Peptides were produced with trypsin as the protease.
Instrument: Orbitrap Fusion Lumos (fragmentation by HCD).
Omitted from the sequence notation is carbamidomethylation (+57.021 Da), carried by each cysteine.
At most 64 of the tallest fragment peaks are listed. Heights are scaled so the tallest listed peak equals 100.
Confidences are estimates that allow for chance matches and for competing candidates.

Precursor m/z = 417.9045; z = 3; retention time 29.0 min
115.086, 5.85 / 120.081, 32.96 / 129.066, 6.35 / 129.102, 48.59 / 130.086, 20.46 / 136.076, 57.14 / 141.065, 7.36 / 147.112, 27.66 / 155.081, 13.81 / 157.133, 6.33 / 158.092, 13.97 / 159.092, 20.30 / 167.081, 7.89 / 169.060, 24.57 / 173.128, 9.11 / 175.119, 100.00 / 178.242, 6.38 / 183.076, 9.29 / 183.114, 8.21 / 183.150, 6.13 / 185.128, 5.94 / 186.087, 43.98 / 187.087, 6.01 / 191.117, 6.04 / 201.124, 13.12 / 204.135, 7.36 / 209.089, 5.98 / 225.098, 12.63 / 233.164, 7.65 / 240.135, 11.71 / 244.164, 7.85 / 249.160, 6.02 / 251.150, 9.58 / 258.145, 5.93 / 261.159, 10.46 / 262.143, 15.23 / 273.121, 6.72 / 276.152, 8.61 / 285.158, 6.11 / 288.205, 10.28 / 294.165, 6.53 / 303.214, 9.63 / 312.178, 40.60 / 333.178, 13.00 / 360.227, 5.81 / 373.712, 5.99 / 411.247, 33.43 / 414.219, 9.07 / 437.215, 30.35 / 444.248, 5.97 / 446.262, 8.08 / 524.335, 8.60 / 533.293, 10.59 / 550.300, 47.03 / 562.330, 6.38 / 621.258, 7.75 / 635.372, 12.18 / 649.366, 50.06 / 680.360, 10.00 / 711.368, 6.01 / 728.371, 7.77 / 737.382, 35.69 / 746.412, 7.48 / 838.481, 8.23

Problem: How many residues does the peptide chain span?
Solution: It has 10 residues.

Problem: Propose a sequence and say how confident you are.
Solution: YLHSLNIVHR (98%)

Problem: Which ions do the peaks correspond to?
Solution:
175.119: y1
312.178: y2
411.247: y3
524.335: y4
838.481: y7
414.219: b3
728.371: b6
158.092: y1-NH3
294.165: y2-H2O
249.160: a2
136.076: immonium Y

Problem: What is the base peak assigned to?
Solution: The ion y1 accounts for m/z 175.119: the last residue (R), charge 1+.

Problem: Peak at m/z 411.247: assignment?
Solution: The signal at m/z 411.247 is annotated y3: the last 3 residues (VHR), charge 1+.

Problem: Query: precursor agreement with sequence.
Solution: theoretical_mz=417.9034; error=+2.6 ppm.